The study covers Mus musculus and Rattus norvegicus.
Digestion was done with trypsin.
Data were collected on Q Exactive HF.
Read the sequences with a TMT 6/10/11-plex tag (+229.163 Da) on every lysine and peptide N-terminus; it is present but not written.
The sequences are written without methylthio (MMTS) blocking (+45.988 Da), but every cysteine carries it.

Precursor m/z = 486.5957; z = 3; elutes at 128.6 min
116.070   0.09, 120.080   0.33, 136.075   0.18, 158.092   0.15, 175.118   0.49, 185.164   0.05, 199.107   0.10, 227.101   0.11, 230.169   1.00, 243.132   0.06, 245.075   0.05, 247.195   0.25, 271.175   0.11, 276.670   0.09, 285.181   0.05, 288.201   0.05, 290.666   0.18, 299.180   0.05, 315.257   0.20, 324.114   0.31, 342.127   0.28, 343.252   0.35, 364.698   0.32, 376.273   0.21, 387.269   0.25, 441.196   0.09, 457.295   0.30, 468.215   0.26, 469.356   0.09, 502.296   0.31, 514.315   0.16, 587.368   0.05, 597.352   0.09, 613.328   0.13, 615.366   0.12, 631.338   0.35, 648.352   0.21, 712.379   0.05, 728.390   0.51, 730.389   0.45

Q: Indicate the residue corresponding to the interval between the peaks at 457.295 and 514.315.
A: The peaks are 57.020 apart, matching glycine (G) with residue mass 57.021.

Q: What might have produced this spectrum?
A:
#1 LNGTDPEDVIR | 99%

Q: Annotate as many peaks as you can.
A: y1-NH3 158.092 | y1 175.118 | internal PE-CO 199.107 | internal PE 227.101 | cleaved tag 230.169 | internal ED 245.075 | y2-NH3 271.175 | y2 288.201 | a1 315.257 | internal DPE-H2O 324.114 | internal DPE 342.127 | b1 343.252 | y6++ 364.698 | y3 387.269 | internal PEDV 441.196 | b2 457.295 | y4 502.296 | b3 514.315 | a4 587.368 | b4-H2O 597.352 | y5-H2O 613.328 | b4 615.366 | y5 631.338 | b5-H2O 712.379 | y6 728.390 | b5 730.389

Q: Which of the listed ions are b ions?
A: b1, b2, b3, b4 and b5.

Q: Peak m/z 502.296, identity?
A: mz=502.296; ion=y4; description=the last 4 residues (DVIR), charge 1+